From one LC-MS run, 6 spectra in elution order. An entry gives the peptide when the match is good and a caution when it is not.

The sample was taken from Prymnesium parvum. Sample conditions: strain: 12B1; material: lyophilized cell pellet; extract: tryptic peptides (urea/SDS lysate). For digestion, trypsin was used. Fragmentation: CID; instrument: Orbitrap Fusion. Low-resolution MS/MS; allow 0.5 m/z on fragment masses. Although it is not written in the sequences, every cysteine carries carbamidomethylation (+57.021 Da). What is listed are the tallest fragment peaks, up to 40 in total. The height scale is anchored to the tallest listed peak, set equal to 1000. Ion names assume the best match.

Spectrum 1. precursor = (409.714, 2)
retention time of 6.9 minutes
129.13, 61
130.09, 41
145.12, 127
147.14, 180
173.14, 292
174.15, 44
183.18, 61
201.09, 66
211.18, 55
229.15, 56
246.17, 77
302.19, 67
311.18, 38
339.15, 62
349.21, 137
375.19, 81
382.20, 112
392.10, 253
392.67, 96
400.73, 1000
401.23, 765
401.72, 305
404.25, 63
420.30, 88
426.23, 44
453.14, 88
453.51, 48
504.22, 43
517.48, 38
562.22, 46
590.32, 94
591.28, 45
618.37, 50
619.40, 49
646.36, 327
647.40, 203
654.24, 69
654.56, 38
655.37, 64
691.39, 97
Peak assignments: y1 (147.14) | y3 (404.25) | y4 (517.48) | y5 (646.36) | b2 (173.14) | b3 (302.19) | y1-H2O (129.13) | a2 (145.12) | precursor-H2O²⁺ (400.73)
Best candidate: TAEIQEK
Confidence: about even, 50%
Alternative assignments: EVSQEVK, less likely, 10%
Different peptides fit this precursor.

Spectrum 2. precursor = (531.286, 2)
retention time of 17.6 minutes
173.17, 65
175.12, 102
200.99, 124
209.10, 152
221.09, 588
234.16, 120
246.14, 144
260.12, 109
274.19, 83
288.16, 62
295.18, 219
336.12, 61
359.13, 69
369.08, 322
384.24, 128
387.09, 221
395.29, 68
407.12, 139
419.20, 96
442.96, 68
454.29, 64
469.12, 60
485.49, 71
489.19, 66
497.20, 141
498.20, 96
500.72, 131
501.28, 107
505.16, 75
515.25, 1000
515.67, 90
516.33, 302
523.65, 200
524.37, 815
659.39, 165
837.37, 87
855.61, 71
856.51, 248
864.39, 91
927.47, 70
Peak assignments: none made
Best candidate: unidentified

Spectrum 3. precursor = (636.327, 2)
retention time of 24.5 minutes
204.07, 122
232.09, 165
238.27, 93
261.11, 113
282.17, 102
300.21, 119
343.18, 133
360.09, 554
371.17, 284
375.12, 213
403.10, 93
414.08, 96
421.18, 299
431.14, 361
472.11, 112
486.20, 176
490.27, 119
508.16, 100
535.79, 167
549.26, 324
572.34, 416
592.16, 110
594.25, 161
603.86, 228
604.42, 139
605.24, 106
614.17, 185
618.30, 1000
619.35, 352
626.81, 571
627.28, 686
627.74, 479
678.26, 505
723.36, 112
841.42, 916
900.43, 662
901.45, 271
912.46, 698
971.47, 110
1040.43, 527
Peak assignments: none made
Best candidate: unidentified

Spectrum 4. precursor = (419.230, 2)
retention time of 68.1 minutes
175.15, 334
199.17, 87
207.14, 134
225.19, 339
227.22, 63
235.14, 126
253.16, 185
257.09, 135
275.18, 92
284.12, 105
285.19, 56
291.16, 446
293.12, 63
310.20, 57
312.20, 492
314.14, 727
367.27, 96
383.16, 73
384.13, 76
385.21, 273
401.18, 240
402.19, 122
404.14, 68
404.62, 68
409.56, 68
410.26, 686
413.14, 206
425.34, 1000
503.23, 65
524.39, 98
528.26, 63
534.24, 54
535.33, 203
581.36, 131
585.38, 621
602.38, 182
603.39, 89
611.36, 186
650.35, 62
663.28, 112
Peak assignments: y1 (175.15) | y2 (312.20) | y3 (413.14) | y4 (528.26) | b3 (310.20) | b4 (425.34) | b6 (663.28) | precursor-H2O²⁺ (410.26)
Best candidate: VLPDTHR
Confidence: less likely, 35%

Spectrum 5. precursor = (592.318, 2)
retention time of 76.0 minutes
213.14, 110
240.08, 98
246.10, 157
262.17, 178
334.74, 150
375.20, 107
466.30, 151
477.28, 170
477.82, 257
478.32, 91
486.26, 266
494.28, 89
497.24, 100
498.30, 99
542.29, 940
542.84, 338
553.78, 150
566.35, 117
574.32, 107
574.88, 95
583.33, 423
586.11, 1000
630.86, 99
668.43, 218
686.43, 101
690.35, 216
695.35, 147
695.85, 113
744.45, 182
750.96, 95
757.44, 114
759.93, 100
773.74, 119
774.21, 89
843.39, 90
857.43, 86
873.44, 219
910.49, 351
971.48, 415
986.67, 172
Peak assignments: y9 (971.48) | y9²⁺ (486.26) | y10²⁺ (542.84) | b2 (213.14) | y8-NH3 (857.43) | precursor-H2O²⁺ (583.33)
Best candidate: VIPPASCGARR
Confidence: more likely than not, 70%

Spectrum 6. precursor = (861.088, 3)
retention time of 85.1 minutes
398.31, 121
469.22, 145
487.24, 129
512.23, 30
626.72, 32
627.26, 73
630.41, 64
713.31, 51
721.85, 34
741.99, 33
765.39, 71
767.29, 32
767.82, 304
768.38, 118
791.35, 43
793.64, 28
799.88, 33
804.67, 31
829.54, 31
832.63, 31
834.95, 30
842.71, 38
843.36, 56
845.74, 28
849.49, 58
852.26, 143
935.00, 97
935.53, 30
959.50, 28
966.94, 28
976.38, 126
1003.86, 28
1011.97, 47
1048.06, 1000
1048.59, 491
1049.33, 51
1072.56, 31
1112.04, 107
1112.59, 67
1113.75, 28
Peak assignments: y13²⁺ (721.85) | y17²⁺ (935.00) | y19²⁺ (1048.06) | y21²⁺ (1112.04) | b6 (487.24) | b8 (713.31) | b5-H2O (398.31) | b6-H2O (469.22)
Best candidate: ASEAGAPEPSIEGPTEAEIAELKER
Confidence: about even, 60%